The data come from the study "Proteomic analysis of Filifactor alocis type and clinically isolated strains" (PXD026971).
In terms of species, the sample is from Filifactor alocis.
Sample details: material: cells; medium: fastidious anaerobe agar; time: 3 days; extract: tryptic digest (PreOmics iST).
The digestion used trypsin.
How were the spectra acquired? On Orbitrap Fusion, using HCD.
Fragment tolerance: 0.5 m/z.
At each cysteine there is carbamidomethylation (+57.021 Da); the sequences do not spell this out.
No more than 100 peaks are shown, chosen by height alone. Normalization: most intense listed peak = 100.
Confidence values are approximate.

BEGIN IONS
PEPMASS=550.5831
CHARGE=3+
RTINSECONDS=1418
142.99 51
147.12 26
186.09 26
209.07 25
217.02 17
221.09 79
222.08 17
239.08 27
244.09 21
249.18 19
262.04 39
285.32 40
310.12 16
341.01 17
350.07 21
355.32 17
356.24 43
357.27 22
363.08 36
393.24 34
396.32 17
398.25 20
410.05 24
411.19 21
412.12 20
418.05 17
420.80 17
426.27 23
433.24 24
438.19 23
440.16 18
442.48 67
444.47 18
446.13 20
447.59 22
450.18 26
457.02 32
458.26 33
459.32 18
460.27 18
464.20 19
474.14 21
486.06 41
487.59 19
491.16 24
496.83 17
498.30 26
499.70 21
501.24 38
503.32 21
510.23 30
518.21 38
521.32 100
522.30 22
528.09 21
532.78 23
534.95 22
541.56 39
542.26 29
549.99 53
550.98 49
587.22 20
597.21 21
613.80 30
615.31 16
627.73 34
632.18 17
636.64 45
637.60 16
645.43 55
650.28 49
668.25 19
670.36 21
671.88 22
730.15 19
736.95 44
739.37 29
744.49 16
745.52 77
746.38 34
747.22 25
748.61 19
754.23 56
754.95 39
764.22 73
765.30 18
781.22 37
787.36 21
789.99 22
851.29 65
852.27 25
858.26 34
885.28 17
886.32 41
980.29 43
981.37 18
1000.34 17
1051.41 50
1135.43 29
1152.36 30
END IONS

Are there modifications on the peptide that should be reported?
Negative.

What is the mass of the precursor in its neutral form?
1648.727 Da, i.e. (m/z − 1.00728) × 3.

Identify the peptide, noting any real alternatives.
AAFAHTASENEGTTDK (confidence 99%)

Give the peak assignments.
521.32: y5
764.22: y7
754.23: y14^2+
645.43: y12^2+
142.99: b2
1051.41: y10
650.28: y6
980.29: y9
886.32: b9
262.04: y2
363.08: y3
1152.36: y11
1135.43: y11-NH3
147.12: y1
491.16: y9^2+
447.59: y8^2+
789.99: y15^2+
522.30: y5 M+1
244.09: y2-H2O
446.13: y4-H2O
464.20: y4
765.30: y7 M+1
981.37: y9 M+1
1000.34: b10
632.18: y6-H2O

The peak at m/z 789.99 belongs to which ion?
The m/z 789.99 peak is y15^2+, meaning the last 15 residues (AFAHTASENEGTTDK), charge 2+.

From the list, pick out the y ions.
y1, y2, y3, y4, y5, y6, y7, y8, y9, y10, y11, y12, y14 and y15.

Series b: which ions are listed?
b2, b9 and b10.